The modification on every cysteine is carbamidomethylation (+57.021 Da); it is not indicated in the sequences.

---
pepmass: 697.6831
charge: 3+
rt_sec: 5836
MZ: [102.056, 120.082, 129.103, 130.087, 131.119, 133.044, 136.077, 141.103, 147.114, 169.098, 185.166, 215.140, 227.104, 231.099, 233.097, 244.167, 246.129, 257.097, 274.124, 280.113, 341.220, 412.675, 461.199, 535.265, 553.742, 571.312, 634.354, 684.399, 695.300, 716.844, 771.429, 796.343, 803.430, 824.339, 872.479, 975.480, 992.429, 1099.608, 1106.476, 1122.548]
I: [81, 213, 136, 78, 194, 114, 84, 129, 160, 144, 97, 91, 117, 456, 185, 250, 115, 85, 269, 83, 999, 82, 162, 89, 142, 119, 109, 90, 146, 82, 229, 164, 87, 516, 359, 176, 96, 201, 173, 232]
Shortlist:
1. SGRFSCEPAGGLTSLTEPPK (0.99)
Formula: C89H143N25O31S; Precursor error: +8.2 ppm; Intensity explained: 77%; Protein: NADH dehydrogenase [ubiquinone] flavoprotein 2, mitochondrial (NDUFV2, P19404); Residues: 220-239; Protein's organism: Homo sapiens; Measured neutral mass: 2090.027 Da; Order not shown by the fragments: S1-S5, T16-E17
Labelled peaks: 341.220 is y3; 824.339 is b7; 231.099 is int(TE); 872.479 is y8; 244.167 is y2; 771.429 is y7; 120.082 is imm. F; 1099.608 is y11; 1106.476 is b11; 796.343 is a7; 461.199 is b8++; 147.114 is y1; 695.300 is b6; 169.098 is int(PA); 553.742 is b11++; 129.103 is y1-H2O; 141.103 is int(PA-CO); 571.312 is y5; 227.104 is int(EP); 133.044 is imm. C(cam); 634.354 is y13++; 992.429 is b9; 215.140 is int(LT); 684.399 is y6; 535.265 is b5; 412.675 is b7++; 102.056 is imm. E; 130.087 is y1-NH3

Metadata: The analysed material came from Homo sapiens. Experimental condition: method: Q Exactive, LC-MS/MS. Proteins were cut into peptides with trypsin. Fragmented by HCD.